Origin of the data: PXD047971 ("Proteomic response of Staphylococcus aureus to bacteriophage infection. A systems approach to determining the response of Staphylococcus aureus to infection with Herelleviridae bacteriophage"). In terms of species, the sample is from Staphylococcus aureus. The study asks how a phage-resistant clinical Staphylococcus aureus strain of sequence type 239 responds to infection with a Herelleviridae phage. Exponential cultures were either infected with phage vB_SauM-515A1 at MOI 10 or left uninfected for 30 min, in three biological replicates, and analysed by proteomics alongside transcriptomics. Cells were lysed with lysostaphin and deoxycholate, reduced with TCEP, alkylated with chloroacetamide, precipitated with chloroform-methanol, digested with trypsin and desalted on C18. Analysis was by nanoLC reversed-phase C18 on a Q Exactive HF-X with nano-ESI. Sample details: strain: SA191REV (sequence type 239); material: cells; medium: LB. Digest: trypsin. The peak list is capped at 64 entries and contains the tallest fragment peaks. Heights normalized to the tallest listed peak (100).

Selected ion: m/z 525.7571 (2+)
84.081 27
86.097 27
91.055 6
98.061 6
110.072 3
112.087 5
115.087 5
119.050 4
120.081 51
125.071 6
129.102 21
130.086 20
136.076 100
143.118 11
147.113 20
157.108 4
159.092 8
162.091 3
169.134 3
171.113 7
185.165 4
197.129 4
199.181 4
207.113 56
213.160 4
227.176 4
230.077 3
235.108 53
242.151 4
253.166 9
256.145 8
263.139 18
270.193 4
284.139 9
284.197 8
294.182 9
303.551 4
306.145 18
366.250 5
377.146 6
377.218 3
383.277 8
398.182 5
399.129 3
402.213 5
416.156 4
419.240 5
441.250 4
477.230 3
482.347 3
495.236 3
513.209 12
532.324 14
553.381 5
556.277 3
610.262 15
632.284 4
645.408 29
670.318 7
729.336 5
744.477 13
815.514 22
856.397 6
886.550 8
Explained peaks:
y1 +K 147.113
y2 +F 294.182
y3 +F 441.250
y4 +D 556.277
y5 +N 670.318
y6 +W 856.397
y7++ +P 477.230
b4 495.236
b5 +D 610.262
y1-H2O 129.102
y1-NH3 130.086
Imm-K-NH3 84.081
Imm-F 120.081
Imm-W 159.092
Proposed sequence: PPWNDFFK
ID confidence: 0.98
PTMs: none; Elemental formula: C53H67N11O12; Theoretical neutral mass: 1049.4971 Da; Matched intensity: 26%; Backbone bonds with an ion: 7 of 7; Measured neutral mass: 1049.500 Da; Order not shown by the fragments: none